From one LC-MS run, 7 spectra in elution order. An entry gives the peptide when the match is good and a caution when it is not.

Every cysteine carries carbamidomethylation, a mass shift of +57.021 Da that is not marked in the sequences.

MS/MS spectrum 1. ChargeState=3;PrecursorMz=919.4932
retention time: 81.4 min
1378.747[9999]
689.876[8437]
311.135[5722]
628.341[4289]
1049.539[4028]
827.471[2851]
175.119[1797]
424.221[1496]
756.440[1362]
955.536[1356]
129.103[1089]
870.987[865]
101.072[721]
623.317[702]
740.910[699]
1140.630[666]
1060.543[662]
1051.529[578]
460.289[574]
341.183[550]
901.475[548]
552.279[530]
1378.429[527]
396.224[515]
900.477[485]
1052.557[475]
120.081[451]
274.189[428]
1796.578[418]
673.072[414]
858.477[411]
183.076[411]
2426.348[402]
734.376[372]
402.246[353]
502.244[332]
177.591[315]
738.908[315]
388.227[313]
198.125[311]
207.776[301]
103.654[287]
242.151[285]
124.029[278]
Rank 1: unknown

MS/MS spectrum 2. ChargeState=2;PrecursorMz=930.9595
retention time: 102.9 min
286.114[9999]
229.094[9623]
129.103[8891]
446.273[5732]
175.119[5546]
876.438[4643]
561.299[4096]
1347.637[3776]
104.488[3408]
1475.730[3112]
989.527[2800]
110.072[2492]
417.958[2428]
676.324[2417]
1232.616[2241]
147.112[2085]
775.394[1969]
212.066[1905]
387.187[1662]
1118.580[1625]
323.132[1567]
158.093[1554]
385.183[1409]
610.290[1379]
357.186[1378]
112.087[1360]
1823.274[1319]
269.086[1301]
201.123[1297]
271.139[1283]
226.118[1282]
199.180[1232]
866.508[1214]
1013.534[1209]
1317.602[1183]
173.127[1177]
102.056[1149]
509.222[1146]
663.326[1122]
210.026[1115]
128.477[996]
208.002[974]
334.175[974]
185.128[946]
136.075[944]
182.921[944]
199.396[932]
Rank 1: unknown
Part of the spectrum fits: NNGVKDNELTVDDSALR, 2+, precursor 930.46. Ions: 175.119 (y1) | 229.094 (b2) | 286.114 (b3) | 385.183 (b4) | 446.273 (y4) | 561.299 (y5) | 676.324 (y6) | 775.394 (y7) | 876.438 (y8) | 989.527 (y9) | 1232.616 (y11) | 1347.637 (y12) | 1475.730 (y13)

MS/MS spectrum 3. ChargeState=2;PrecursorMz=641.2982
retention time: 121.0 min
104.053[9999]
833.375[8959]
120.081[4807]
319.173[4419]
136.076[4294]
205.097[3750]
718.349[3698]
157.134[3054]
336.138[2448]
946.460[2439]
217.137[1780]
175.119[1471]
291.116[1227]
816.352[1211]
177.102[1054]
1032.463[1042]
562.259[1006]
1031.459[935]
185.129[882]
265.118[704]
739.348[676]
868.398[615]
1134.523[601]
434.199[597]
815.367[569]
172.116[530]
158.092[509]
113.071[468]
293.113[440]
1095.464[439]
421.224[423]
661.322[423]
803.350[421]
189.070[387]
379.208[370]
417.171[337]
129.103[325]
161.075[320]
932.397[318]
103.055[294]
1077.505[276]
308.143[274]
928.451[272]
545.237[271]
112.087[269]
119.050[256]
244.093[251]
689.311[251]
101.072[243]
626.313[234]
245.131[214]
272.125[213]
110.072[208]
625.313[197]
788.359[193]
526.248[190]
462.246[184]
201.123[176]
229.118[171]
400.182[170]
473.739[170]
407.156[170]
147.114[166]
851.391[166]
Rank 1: none found
Part of the spectrum fits: AIYENYM[Oxidation]GFR, 2+, precursor 640.29. Ions: 175.119 (y1) | 185.129 (b2) | 379.208 (y3) | 526.248 (y4) | 689.311 (y5) | 803.350 (y6) | 932.397 (y7) | 1095.464 (y8)

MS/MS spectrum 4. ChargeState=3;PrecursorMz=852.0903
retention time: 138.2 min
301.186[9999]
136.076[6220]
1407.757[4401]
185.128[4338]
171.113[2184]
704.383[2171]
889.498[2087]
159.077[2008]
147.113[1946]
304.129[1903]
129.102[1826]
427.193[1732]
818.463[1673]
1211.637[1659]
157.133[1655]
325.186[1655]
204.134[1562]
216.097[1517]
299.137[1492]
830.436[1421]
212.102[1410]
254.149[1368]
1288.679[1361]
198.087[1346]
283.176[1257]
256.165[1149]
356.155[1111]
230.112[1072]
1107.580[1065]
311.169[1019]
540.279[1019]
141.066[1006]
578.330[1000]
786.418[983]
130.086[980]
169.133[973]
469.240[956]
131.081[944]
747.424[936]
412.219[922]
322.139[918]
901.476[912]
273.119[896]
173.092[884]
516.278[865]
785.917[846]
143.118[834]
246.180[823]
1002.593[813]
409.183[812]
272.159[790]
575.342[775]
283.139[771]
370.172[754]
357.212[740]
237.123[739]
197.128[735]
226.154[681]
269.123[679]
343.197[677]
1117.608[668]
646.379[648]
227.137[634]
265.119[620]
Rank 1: none found
Part of the spectrum fits: LAASAGNDLAATATVEVK, 2+, precursor 851.45. Ions: 147.113 (y1) | 185.128 (b2) | 246.180 (y2) | 256.165 (b3) | 343.197 (b4) | 575.342 (y5) | 646.379 (y6) | 747.424 (y7) | 818.463 (y8) | 889.498 (y9) | 1117.608 (y11) | 1288.679 (y13)

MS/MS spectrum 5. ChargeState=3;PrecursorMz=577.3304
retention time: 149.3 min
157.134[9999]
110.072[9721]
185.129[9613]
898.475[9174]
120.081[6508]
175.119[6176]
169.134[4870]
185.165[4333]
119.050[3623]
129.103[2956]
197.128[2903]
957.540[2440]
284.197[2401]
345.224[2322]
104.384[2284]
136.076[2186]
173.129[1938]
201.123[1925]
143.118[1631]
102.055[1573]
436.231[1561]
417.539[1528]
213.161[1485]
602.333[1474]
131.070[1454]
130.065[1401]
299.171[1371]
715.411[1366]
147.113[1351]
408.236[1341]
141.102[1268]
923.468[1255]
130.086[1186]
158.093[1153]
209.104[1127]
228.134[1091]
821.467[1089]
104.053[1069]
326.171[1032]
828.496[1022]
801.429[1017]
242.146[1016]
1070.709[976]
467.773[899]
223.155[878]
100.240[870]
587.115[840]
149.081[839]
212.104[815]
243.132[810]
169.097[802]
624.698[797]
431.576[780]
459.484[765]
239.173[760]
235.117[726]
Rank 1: AIVLAGGLHPGNVADAVR
Match confidence: moderate, 70%
Fragment ions:
157.134[9999] <a2>
110.072[9721] <immonium H>
185.129[9613] <b2>
898.475[9174] <y9>
120.081[6508] <?>
175.119[6176] <y1>
169.134[4870] <?>
185.165[4333] <internal IV-CO>
119.050[3623] <?>
129.103[2956] <?>
197.128[2903] <?>
957.540[2440] <?>
284.197[2401] <b3>
345.224[2322] <y3>
104.384[2284] <?>
136.076[2186] <?>
173.129[1938] <?>
201.123[1925] <?>
143.118[1631] <?>
102.055[1573] <?>
436.231[1561] <?>
417.539[1528] <?>
213.161[1485] <internal IV>
602.333[1474] <?>
131.070[1454] <?>
130.065[1401] <?>
299.171[1371] <internal LAGG>
715.411[1366] <?>
147.113[1351] <?>
408.236[1341] <?>
141.102[1268] <?>
923.468[1255] <?>
130.086[1186] <?>
158.093[1153] <y1-NH3>
209.104[1127] <?>
228.134[1091] <internal GGL>
821.467[1089] <?>
104.053[1069] <?>
326.171[1032] <?>
828.496[1022] <?>
801.429[1017] <y8>
242.146[1016] <?>
1070.709[976] <?>
467.773[899] <?>
223.155[878] <?>
100.240[870] <?>
587.115[840] <?>
149.081[839] <?>
212.104[815] <?>
243.132[810] <?>
169.097[802] <?>
624.698[797] <?>
431.576[780] <?>
459.484[765] <?>
239.173[760] <?>
235.117[726] <internal HP>

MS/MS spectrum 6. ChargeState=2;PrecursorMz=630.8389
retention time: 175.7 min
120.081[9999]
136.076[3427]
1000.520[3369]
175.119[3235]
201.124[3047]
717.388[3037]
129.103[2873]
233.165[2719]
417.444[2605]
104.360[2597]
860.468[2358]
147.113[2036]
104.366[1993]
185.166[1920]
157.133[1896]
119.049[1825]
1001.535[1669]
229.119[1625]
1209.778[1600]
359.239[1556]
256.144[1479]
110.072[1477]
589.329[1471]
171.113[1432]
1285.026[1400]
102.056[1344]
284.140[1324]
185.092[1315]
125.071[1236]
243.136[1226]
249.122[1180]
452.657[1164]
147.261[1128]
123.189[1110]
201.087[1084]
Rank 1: FLPWQTEIAR
Match confidence: strong, 85%
Mods: none; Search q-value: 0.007; Protein's organism: Bordetella bronchiseptica
Fragment ions:
120.081[9999] <immonium F>
136.076[3427] <?>
1000.520[3369] <y8>
175.119[3235] <y1>
201.124[3047] <?>
717.388[3037] <y6>
129.103[2873] <?>
233.165[2719] <a2>
417.444[2605] <?>
104.360[2597] <?>
860.468[2358] <?>
147.113[2036] <?>
104.366[1993] <?>
185.166[1920] <?>
157.133[1896] <?>
119.049[1825] <?>
1001.535[1669] <?>
229.119[1625] <?>
1209.778[1600] <?>
359.239[1556] <y3>
256.144[1479] <?>
110.072[1477] <?>
589.329[1471] <y5>
171.113[1432] <?>
1285.026[1400] <?>
102.056[1344] <immonium E>
284.140[1324] <?>
185.092[1315] <?>
125.071[1236] <?>
243.136[1226] <?>
249.122[1180] <?>
452.657[1164] <?>
147.261[1128] <?>
123.189[1110] <?>
201.087[1084] <?>

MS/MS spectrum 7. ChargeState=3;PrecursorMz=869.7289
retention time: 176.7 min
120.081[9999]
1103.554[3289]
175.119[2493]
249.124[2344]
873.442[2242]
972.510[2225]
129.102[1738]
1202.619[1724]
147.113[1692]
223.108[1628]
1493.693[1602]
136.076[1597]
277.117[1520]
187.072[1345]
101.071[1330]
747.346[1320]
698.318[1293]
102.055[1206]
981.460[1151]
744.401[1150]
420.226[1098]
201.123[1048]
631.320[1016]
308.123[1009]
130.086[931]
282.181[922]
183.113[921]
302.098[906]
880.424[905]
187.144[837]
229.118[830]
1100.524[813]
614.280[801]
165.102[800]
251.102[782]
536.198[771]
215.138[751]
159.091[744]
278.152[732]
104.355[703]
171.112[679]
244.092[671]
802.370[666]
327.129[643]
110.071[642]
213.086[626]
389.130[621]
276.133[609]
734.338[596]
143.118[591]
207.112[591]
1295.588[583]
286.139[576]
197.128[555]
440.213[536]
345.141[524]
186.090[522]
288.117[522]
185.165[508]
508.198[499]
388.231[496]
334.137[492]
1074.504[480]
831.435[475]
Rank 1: no reliable match

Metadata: The biological source of the sample is Bordetella bronchiseptica. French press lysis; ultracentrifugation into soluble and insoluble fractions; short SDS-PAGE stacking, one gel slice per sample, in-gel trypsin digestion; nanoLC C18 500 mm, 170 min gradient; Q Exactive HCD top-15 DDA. Sample details: material: cells; medium: Stainer-Scholte medium. The peptides come from proteins digested with trypsin. Instrument: Q Exactive.